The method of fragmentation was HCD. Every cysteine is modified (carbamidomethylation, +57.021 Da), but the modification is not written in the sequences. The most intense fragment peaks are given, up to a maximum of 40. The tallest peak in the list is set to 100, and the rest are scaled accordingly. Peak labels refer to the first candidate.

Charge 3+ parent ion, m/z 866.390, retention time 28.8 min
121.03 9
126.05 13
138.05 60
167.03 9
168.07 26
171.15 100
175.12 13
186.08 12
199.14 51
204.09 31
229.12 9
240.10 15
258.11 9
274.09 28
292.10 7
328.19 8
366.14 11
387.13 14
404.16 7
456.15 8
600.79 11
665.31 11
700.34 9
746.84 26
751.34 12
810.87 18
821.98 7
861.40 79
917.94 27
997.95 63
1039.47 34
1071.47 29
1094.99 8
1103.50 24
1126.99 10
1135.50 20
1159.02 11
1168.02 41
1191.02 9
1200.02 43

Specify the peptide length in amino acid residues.
20 residues in total.

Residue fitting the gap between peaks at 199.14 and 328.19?
The gap is 129.05, which matches glutamate (E), residue mass 129.04.

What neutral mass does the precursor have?
Mass (neutral) 2596.148 Da, computed as (m/z − 1.00728) × 3.

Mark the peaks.
  175.12 y1+ +R
  700.34 y5+
  600.79 y9++
  665.31 y10++ +E
  746.84 y11++ +Y
  810.87 y12++ +Q
  861.40 y13++ +T
  917.94 y14++ +I
  997.95 y15++ +C
  1071.47 y16++ +M[+15.9949]
  1135.50 y17++ +Q
  1200.02 y18++ +E
  199.14 b2+ +VV
  328.19 b3+ +E
  1039.47 y16-CH4SO++
  1103.50 y17-CH4SO++
  1126.99 y17-NH3++
  1168.02 y18-CH4SO++
  1191.02 y18-H2O++
  171.15 a2+
  229.12 int. VE
  240.10 int. EQ-H2O
  258.11 int. EQ

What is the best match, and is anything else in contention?
VVEQM[+15.9949]CITQYERESQAYYQR
Certainty: very likely
Next best: none in contention

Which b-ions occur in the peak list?
b2 and b3.

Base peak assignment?
Peak m/z 171.15 -> a2+: the first 2 residues (VV), charge 1+, minus CO.